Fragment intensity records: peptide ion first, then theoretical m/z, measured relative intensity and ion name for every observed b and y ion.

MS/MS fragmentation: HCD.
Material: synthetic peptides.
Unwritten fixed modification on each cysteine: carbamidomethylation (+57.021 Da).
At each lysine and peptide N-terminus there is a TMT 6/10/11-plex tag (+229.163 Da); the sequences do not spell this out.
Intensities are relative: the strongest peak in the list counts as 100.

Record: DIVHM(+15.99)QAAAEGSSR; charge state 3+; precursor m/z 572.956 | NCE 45
876.42;7 (y9)
748.36;17 (y8)
694.41;8 (b4)
677.32;18 (y7)
606.28;13 (y6)
557.35;100 (b3)
535.25;8 (y5)
520.77;2 (b7++)
485.25;3 (b6++)
458.28;73 (b2)
421.23;6 (b5++)
406.20;26 (y4)
349.18;2 (y3)
347.71;39 (b4++)
345.20;53 (b1)
262.15;4 (y2)
175.12;16 (y1)

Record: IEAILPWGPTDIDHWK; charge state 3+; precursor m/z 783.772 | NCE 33
1650.89;2 (b13)
1580.81;3 (y11)
1483.75;2 (y10)
1422.78;1 (b11)
1297.67;8 (y9)
1240.65;7 (y8)
1143.60;3 (y7)
1109.66;10 (b8)
1052.63;11 (b7)
1042.55;4 (y6)
987.52;2 (b15++)
927.52;7 (y5)
894.48;6 (b14++)
866.55;3 (b6)
847.45;6 (y12++)
814.44;22 (y4)
790.91;40 (y11++)
769.50;100 (b5)
742.38;5 (y10++)
699.41;21 (y3)
656.42;55 (b4)
649.34;38 (y9++)
620.83;30 (y8++)
572.30;2 (y7++)
562.36;36 (y2)
543.33;19 (b3)
521.78;6 (y6++)
472.30;8 (b2)
464.27;10 (y5++)
407.72;8 (y4++)
376.28;25 (y1)
350.21;22 (y3++)
343.25;9 (b1)

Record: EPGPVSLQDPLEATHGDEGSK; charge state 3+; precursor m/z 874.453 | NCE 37
1491.79;2 (b12)
1469.74;8 (y12)
1372.69;2 (y11)
1362.75;1 (b11)
1259.61;6 (y10)
1249.66;1 (b10)
1152.61;47 (b9)
1132.07;1 (y20++)
1130.56;11 (y9)
1059.53;16 (y8)
1051.52;1 (b18++)
1037.58;14 (b8)
958.48;32 (y7)
909.52;17 (b7)
821.42;100 (y6)
796.44;44 (b6)
764.40;26 (y5)
735.38;10 (y12++)
709.41;43 (b5)
686.85;1 (y11++)
649.37;47 (y4)
630.31;3 (y10++)
610.34;6 (b4)
565.79;4 (y9++)
530.27;4 (y8++)
520.33;41 (y3)
513.29;52 (b3)
479.74;25 (y7++)
463.31;14 (y2)
456.27;10 (b2)
376.28;29 (y1)
359.21;98 (b1)